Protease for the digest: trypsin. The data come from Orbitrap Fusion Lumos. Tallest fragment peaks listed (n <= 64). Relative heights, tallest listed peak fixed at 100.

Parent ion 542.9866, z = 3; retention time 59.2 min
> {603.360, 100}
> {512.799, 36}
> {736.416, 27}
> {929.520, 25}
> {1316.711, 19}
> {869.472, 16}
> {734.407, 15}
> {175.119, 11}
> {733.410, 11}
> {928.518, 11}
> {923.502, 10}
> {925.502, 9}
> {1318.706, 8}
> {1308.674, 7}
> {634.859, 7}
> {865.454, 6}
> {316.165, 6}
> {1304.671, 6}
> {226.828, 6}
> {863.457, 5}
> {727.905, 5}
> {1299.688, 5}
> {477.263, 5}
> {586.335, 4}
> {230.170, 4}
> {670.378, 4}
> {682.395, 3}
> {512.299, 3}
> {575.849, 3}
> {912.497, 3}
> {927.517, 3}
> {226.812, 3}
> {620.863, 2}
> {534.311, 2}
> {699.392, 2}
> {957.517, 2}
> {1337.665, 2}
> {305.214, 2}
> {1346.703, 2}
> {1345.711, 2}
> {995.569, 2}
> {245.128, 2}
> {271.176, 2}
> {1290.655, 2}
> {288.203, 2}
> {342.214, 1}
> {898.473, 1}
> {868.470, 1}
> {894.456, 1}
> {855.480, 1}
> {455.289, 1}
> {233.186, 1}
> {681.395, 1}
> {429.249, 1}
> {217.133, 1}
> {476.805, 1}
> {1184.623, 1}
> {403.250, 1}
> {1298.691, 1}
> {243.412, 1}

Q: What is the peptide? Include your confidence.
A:
1) (+304.21)-GDK(+304.21)DPFALR - confident

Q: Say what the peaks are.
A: y1 = 175.119 | int. PF-CO = 217.133 | int. PF = 245.128 | y2-NH3 = 271.176 | y2 = 288.203 | intact tag = 305.214 | int. PFA = 316.165 | y3-NH3 = 342.214 | int. PFAL = 429.249 | b3++ = 455.289 | b2 = 477.263 | b4++ = 512.799 | y7++ = 575.849 | y5-NH3 = 586.335 | y5 = 603.360 | b6++ = 634.859 | b7++ = 670.378

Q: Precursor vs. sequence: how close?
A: The calculated m/z comes out at 542.9868, for an error of -0.4 ppm.

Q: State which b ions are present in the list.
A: b2, b3, b4, b6 and b7.

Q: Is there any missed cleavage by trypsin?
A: Uncut after K3; total 1.